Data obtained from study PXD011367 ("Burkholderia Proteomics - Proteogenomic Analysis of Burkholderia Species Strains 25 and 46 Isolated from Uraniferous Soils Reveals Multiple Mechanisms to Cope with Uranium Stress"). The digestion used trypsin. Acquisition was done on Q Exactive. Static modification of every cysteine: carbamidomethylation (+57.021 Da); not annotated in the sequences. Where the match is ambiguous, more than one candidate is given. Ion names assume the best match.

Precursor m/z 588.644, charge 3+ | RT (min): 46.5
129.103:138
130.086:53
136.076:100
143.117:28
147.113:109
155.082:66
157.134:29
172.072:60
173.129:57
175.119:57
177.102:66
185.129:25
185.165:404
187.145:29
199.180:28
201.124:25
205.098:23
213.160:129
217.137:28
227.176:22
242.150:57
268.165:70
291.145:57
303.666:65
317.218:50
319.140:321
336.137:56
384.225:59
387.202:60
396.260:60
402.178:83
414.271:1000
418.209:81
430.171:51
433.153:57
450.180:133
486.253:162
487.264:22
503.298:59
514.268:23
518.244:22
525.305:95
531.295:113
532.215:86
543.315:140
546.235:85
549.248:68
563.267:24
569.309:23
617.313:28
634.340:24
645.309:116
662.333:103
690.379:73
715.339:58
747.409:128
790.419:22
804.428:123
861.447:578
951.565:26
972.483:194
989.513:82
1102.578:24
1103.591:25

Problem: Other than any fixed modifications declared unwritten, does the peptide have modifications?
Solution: Negative.

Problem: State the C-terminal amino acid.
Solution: Lysine, written K.

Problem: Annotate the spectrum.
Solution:
147.113: y1
317.218: y3
414.271: y4
543.315: y5
690.379: y6
747.409: y7
804.428: y8
861.447: y9
989.513: y10
1102.578: y11
617.313: y12^2+
213.160: b2
384.225: b4
531.295: b5
662.333: b6
129.103: y1-H2O
130.086: y1-NH3
396.260: y4-H2O
525.305: y5-H2O
972.483: y10-NH3
486.253: y10-H2O^2+
514.268: b5-NH3
645.309: b6-NH3
185.165: a2
503.298: a5
634.340: a6
155.082: internal-PG
172.072: internal-NG
177.102: internal-GF-CO
205.098: internal-GF
242.150: internal-IQ
268.165: internal-PGL
319.140: internal-NGF
336.137: internal-GFM
450.180: internal-NGFM
1103.591: y11 isotope

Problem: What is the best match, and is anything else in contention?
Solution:
1. VINGFMIQGGGFEPGLK (99%)

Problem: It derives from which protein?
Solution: Peptidyl-prolyl cis-trans isomerase (C5615_29465, A0A2S8IFN3, Burkholderia cepacia), residues 44 to 60 (other genes whose proteins hold it: 3).

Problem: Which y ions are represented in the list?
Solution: y1, y3, y4, y5, y6, y7, y8, y9, y10, y11 and y12.

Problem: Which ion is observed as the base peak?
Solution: The identity of the m/z 414.271 peak is y4: the last 4 residues (PGLK), charge 1+.

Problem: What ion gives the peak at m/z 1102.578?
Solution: m/z 1102.578 corresponds to y11, i.e. the last 11 residues (IQGGGFEPGLK), charge 1+.